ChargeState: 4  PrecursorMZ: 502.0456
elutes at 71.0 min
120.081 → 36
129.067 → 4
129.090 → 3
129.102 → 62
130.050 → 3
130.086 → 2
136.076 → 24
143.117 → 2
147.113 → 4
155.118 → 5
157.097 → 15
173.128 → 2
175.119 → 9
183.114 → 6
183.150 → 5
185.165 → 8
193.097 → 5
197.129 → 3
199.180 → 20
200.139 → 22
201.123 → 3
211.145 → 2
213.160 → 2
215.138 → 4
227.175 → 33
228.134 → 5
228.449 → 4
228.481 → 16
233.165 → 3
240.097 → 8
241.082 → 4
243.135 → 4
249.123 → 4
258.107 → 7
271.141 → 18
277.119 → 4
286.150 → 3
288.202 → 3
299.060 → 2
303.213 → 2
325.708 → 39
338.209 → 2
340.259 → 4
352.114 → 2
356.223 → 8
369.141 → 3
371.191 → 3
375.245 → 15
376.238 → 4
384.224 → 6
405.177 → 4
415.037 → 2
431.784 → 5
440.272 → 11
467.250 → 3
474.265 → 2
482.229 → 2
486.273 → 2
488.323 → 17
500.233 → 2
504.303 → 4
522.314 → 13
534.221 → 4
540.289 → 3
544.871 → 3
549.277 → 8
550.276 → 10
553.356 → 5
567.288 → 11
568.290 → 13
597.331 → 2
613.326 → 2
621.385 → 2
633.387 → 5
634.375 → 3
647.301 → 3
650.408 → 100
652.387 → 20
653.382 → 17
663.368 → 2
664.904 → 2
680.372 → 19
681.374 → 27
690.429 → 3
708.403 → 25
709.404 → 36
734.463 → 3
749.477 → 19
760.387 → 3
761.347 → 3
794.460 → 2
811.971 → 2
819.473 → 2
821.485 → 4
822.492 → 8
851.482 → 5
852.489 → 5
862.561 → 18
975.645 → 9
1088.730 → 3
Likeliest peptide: GVNLFEQEIILVPIHRK
Conf.: 0.99
Could also be: none found
PTMs: none
Formula: C93H153N25O24
Precursor mass error: +0.6 ppm
Explained intensity: 59%
Bond coverage: 12 of 16
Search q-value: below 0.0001
From protein: Sentrin-specific protease 2 (SENP2, Q9HC62)
Residues: 460-476
Organism: Homo sapiens
Labelled peaks: 147.11 -> y1, 303.21 -> y2, 440.27 -> y3, 553.36 -> y4, 650.41 -> y5, 325.71 -> y5^2, 749.48 -> y6, 375.25 -> y6^2, 862.56 -> y7, 431.78 -> y7^2, 975.65 -> y8, 488.32 -> y8^2, 1088.73 -> y9, 544.87 -> y9^2, 157.10 -> b2, 271.14 -> b3, 384.22 -> b4, 130.09 -> y1-NH3, 633.39 -> y5-NH3, 664.90 -> y11-NH3^2, 129.10 -> a2, 183.15 -> int. PI-CO, 185.17 -> int. LV-CO, 197.13 -> int. VP, 199.18 -> int. II-CO, 200.14 -> int. NL-CO, 211.15 -> int. PI, 213.16 -> int. LV, 215.14 -> int. EI-CO, 227.18 -> int. II, 228.13 -> int. NL, 240.10 -> int. EQ-H2O, 243.14 -> int. EI, 249.12 -> int. FE-CO, 258.11 -> int. EQ, 277.12 -> int. FE, 340.26 -> int. IIL, 371.19 -> int. QEI, 405.18 -> int. FEQ, 500.23 -> int. EQEI, 504.30 -> int. PIHR, 534.22 -> int. FEQE, 120.08 -> F immonium
Apparently also in the isolation window: REPPSLLGYLSLR (3+, m/z 500.96): 175.12 -> y1, 286.15 -> b2, 288.20 -> y2, 567.29 -> b5, 680.37 -> b6, 708.40 -> y6, 821.49 -> y7

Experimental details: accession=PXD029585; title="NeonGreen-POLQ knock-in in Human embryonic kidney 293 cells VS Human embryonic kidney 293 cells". The sample comes from Homo sapiens. The sample: strain: HEK-293T; material: nuclear extract; extract: mNeonGreen-Trap immunoprecipitation. Enzyme: trypsin. Instrument used: Orbitrap Exploris 480. Fragmentation used: HCD.